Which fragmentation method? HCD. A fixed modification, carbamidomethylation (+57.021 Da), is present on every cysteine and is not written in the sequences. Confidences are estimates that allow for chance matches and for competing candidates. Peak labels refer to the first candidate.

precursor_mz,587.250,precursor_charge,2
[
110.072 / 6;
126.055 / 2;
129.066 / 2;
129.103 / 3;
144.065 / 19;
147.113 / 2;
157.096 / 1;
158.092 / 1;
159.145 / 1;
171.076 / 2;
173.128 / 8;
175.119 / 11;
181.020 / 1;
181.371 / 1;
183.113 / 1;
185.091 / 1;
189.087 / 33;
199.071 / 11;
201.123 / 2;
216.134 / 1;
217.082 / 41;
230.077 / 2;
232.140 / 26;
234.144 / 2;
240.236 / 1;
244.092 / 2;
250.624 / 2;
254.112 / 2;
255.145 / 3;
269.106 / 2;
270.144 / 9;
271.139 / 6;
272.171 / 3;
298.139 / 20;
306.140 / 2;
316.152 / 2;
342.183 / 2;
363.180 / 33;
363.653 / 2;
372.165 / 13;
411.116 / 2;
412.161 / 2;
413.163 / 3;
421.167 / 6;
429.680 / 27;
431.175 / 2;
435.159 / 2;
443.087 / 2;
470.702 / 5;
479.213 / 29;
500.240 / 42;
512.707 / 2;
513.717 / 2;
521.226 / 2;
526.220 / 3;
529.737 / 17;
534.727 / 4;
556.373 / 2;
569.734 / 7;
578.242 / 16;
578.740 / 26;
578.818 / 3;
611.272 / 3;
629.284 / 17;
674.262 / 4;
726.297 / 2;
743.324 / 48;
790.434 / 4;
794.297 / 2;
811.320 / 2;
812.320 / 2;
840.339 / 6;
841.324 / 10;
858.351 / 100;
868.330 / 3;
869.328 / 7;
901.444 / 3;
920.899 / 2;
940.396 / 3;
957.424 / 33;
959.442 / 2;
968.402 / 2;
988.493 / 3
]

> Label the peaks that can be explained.
y1 at 175.119, y2 at 232.140, y3 at 363.180, y4 at 500.240, y5 at 629.284, y6 at 743.324, y6^2+ at 372.165, y7 at 858.351, y7^2+ at 429.680, y8 at 957.424, y8^2+ at 479.213, y9^2+ at 529.737, b2 at 217.082, b3 at 316.152, b4 at 431.175, b6 at 674.262, b7 at 811.320, y1-NH3 at 158.092, y5-H2O at 611.272, y5-H2O^2+ at 306.140, y6-NH3 at 726.297, y6-NH3^2+ at 363.653, y7-H2O at 840.339, y7-NH3 at 841.324, y7-NH3^2+ at 421.167, y8-NH3 at 940.396, y8-NH3^2+ at 470.702, y9-NH3^2+ at 521.226, b2-H2O at 199.071, b3-H2O at 298.139, b4-H2O at 413.163, b7-NH3 at 794.297, a2 at 189.087, parent-H2O^2+ at 578.242, parent-NH3^2+ at 578.740, internal TV-CO at 173.128, internal TV-H2O at 183.113, internal TV at 201.123, internal DN at 230.077, internal NE at 244.092, internal HM at 269.106, imm. H at 110.072

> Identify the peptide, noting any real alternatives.
DTVDNEHMGR
Confidence: 0.99